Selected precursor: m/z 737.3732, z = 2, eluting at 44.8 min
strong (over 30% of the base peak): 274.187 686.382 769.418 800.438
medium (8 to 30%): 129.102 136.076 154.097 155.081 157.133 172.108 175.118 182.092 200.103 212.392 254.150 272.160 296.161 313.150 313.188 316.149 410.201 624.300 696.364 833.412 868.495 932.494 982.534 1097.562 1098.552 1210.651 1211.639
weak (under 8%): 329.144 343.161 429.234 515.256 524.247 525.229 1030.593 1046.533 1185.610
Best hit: QALDNVM(+15.99)PSVEVR [near certain]
Mods: oxidation on M7
Molecular formula: C61H104N18O22S
Error: +1.7 ppm
Bonds covered: 8 of 12
Observed mass: 1472.732 Da
Matched peaks: 686.38 (y6); 769.42 (y7-CH4SO); 274.19 (y2); 175.12 (y1); 1097.56 (y10-CH4SO); 868.50 (y8-CH4SO); 982.53 (y9-CH4SO); 200.10 (b2); 316.15 (int. SVE); 182.09 (b2-H2O); 833.41 (y7); 172.11 (a2); 1210.65 (y11-CH4SO); 624.30 (b6-NH3); 296.16 (b3-NH3); 932.49 (y8); 313.19 (b3); 410.20 (b4-H2O); 525.23 (b5-NH3); 515.26 (y9-NH3^2+); 1046.53 (y9); 329.14 (int. DNV); 524.25 (b5-H2O); 343.16 (int. LDN)

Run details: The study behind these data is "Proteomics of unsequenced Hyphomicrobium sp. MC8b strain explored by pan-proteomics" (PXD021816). Sample from Hyphomicrobium sp. MC8b. The sample: strain: MC8b; material: cells; medium: mineral minimal medium; time: exponential phase; genome: PRJEB40967. The protease here was trypsin. Instrument of acquisition: Q Exactive HF.